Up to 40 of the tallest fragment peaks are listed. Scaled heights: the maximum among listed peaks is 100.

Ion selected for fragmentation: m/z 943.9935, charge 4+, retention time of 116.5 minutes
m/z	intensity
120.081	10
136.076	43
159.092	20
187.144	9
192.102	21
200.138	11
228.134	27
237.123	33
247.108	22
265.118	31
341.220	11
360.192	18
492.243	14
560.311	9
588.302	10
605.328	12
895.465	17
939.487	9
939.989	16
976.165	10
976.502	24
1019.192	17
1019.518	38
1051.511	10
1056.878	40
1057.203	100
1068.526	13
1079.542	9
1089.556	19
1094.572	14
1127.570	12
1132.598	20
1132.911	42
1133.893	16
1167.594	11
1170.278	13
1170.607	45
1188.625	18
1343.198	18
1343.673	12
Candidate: YTLNILEEIGGGQKVNDDIIVNWVN[+0.9840]ETLREAKK - very weak / YTLNILEEIGGGQKVNDDIIVN[+0.9840]WVNETLREAKK - very weak / YTLNILEEIGGGQKVN[+0.9840]DDIIVNWVNETLREAKK - very weak
Localization is not certain.
Observed mass: 3771.945 Da
Interpreted peaks (first sequence): 136.076 = Imm-Y, 159.092 = Imm-W, 200.138 = internal AK, 228.134 = internal LN, 237.123 = a2+, 247.108 = b2-H2O+, 265.118 = b2+, 360.192 = b3-H2O+, 492.243 = b4+, 588.302 = b5-NH3+, 605.328 = b5+, 895.465 = y24+++, 939.487 = precursor-H2O++++, 976.165 = y26+++, 976.502 = b8+, 1019.192 = y27+++, 1019.518 = y27+++ 13C, 1056.878 = y28+++, 1057.203 = y28+++ 13C, 1079.542 = y18++, 1089.556 = b9+, 1094.572 = y29+++, 1132.598 = y30+++, 1170.278 = y31+++, 1170.607 = y31+++ 13C

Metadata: In terms of species, the sample is from Homo sapiens. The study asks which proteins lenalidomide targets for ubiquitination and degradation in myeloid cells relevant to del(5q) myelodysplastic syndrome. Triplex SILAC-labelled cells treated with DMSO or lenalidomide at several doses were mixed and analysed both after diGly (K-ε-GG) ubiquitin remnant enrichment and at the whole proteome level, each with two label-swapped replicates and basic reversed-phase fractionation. Recorded for this sample: extract: whole proteome; method: triplex SILAC (light/medium/heavy), basic reversed-phase fractionation, Q Exactive; silac mix: light DMSO, medium lenalidomide 1 uM, heavy lenalidomide 10 uM; fraction: 01. The digestion used trypsin. Which fragmentation method? HCD.